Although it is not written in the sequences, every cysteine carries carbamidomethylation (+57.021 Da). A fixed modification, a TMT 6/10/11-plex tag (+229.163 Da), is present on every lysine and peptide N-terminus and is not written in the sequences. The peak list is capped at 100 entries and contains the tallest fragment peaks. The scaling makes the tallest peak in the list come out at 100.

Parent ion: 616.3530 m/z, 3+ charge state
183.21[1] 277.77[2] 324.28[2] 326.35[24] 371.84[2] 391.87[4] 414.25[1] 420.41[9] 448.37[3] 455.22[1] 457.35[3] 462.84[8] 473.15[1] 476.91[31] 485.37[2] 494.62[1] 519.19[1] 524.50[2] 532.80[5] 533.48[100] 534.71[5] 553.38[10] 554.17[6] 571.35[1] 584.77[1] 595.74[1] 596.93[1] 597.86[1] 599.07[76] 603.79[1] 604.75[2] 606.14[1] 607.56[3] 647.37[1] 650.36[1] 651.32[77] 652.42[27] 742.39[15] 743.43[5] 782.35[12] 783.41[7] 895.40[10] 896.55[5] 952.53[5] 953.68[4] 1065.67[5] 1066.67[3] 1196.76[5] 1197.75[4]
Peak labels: 533.48 -> b8²⁺ | 651.32 -> y6 | 599.07 -> b9²⁺ | 476.91 -> b7²⁺ | 652.42 -> y6 13C | 326.35 -> y6²⁺ | 742.39 -> b5 | 782.35 -> y7 | 895.40 -> y8 | 553.38 -> y10²⁺ | 420.41 -> b6²⁺ | 783.41 -> y7 13C | 896.55 -> y8 13C | 743.43 -> b5 13C | 952.53 -> b7 | 1065.67 -> b8 | 1196.76 -> b9 | 391.87 -> y7²⁺ | 1197.75 -> b9 13C | 953.68 -> b7 13C | 1066.67 -> b8 13C | 448.37 -> y8²⁺ | 485.37 -> b3 | 414.25 -> b2
Best match: ALAEQPILMPPPGQR, secure
Modifications: only the fixed ones
Elemental formula: C80[13C]4H140N21[15N]O22S
Calculated mass: 1846.0338 Da
Intensity explained: 89%
Bond coverage: 7 of 14
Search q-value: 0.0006
Cleavage: one end was not made by the enzyme
Residues whose order the peaks leave open: A1-L2, E4-Q5, P10-R15

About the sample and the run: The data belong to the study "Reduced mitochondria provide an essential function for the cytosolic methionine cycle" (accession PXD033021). Source organism: Paratrimastix pyriformis. Sample conditions: material: cells; tmt channels: differential centrifugation subcellular fractions (LOPIT). The proteins were cleaved with trypsin. Measured on Orbitrap Fusion (CID). Fragments were measured at unit resolution, so match them within 0.5 m/z.